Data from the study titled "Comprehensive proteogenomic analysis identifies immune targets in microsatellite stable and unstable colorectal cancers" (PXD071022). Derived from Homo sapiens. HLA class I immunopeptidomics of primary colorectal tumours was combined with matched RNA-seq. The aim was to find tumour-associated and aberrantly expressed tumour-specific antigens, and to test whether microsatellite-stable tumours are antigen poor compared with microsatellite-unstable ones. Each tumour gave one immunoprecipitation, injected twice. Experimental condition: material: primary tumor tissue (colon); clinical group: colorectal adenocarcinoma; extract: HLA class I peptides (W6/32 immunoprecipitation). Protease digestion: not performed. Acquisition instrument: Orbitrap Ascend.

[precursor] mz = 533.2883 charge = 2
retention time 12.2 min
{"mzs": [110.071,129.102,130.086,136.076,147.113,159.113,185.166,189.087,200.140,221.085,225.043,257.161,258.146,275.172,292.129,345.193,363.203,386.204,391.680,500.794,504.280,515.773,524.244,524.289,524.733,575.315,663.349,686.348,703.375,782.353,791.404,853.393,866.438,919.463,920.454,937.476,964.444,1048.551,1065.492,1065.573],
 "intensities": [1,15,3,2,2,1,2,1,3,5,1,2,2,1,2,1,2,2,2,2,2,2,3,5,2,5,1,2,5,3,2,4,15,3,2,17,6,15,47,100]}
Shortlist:
* KAFQTSQQK, 98%
Chemical formula: C46H76N14O15 | Intensity explained: 60% | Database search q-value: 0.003 | Species: Homo sapiens | Precursor neutral mass: 1064.562 Da | Order not shown by the fragments: F3-S6
Labelled peaks: 129.102 y(1)-H2O; 130.086 y(1)-NH3; 147.113 y(1); 200.140 b(2); 257.161 y(2)-H2O; 258.146 y(2)-NH3; 275.172 y(2); 386.204 y(3)-NH3; 524.289 p-H2O++; 663.349 b(6); 791.404 b(7); 866.438 y(7); 919.463 b(8); 920.454 y(8)-NH3; 937.476 y(8); 1065.573 p